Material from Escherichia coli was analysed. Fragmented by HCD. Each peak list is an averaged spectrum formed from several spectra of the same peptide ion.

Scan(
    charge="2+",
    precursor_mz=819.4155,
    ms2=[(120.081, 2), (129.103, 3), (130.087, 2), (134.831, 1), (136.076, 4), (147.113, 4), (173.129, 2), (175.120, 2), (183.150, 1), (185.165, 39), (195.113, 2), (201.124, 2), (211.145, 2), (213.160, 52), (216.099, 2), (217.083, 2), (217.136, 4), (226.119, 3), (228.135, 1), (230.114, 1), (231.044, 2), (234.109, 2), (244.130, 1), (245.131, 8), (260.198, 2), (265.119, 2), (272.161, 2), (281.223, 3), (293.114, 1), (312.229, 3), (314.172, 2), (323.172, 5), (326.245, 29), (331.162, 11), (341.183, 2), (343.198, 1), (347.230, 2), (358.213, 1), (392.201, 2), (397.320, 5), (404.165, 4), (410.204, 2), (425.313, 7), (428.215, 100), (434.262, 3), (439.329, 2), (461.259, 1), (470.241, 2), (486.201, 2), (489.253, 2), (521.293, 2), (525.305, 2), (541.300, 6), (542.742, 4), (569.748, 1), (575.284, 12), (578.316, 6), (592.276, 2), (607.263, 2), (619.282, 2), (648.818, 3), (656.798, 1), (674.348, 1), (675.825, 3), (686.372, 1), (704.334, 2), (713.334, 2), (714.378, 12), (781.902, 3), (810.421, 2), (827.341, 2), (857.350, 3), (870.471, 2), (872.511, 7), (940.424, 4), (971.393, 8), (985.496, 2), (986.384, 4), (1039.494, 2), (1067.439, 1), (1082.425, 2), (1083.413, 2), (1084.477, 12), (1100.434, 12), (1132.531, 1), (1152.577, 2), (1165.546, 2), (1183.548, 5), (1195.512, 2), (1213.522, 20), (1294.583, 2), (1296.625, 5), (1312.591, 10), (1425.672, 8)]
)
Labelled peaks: {"147.11": "y1", "260.20": "y2", "347.23": "y3", "434.26": "y4", "521.29": "y5", "578.32": "y6", "1100.43": "y8", "1213.52": "y9", "607.26": "y9^2", "1312.59": "y10", "656.80": "y10^2", "1425.67": "y11", "213.16": "b2", "326.25": "b3", "425.31": "b4", "129.10": "y1-H2O", "130.09": "y1-NH3", "1082.43": "y8-H2O", "1083.41": "y8-NH3", "1195.51": "y9-H2O", "1294.58": "y10-H2O", "704.33": "y11-H2O^2", "185.17": "a2", "397.32": "a4", "173.13": "SL-CO internal", "201.12": "SL internal", "228.14": "LN internal", "312.23": "VLV internal"}
Best hit: LVLVLNC(gsh)GSSSLK - 99%
Elemental formula: C68H120N18O24S2
Theoretical neutral mass: 1636.8164 Da
Share of listed intensity explained: 42%
Bonds covered: 10 of 12
Source protein: Acetate kinase (ackA, P0A6A3)
Residues: 5-17
Protein's organism: Escherichia coli